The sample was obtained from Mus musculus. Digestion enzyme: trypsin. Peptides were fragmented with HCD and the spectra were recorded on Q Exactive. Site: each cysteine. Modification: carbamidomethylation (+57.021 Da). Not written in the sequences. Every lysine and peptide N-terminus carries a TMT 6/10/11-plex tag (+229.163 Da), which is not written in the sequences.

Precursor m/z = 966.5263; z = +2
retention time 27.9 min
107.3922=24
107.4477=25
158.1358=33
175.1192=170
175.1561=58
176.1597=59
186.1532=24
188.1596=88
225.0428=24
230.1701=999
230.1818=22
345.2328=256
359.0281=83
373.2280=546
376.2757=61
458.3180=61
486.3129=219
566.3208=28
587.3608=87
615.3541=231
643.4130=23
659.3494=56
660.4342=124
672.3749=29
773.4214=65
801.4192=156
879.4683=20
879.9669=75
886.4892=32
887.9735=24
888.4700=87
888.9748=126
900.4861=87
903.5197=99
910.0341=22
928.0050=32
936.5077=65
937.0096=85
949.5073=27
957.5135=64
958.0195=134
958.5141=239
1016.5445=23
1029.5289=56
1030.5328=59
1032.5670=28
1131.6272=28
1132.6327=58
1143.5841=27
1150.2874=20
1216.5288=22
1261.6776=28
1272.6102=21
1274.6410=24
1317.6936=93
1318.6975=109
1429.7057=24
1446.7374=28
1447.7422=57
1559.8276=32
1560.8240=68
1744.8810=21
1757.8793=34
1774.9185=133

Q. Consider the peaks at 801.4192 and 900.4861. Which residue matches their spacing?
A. The peaks are 99.0669 apart, matching valine (V) with residue mass 99.0684.

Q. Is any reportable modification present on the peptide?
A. Yes, the peptide bears methylation on E1.

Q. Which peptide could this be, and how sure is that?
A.
#1 E[+14.0157]LEGEVENEQKR (90%)

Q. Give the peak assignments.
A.
y1+	175.1192
whole tag	230.1701
a1+	345.2328
b1+	373.2280
a2+	458.3180
b2+	486.3129
y7++	566.3208
a3+	587.3608
b3+	615.3541
y3-NH3+	643.4130
y9++	659.3494
y3+	660.4342
b4+	672.3749
a5+	773.4214
b5+	801.4192
b11++	879.4683
y5-NH3+	886.4892
b6+	900.4861
y5+	903.5197
p-H2O++	957.5135
p-NH3++	958.0195
p-NH3++ isotope	958.5141
b7+	1029.5289
b7+ isotope	1030.5328
y6+	1032.5670
y7+	1131.6272
b9+	1272.6102
y9+	1317.6936
y9+ isotope	1318.6975
y10-NH3+	1429.7057
y10+	1446.7374
y11+	1559.8276

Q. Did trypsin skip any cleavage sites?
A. 1 missed: after K11.

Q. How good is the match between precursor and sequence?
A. With a calculated m/z of 966.5256, the error comes to +0.8 ppm.

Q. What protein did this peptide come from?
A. Myosin-1 (Myh1, Q5SX40), residues 1828 to 1839 (shared; other genes: 1).

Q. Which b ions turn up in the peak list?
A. b1, b2, b3, b4, b5, b6, b7, b9 and b11.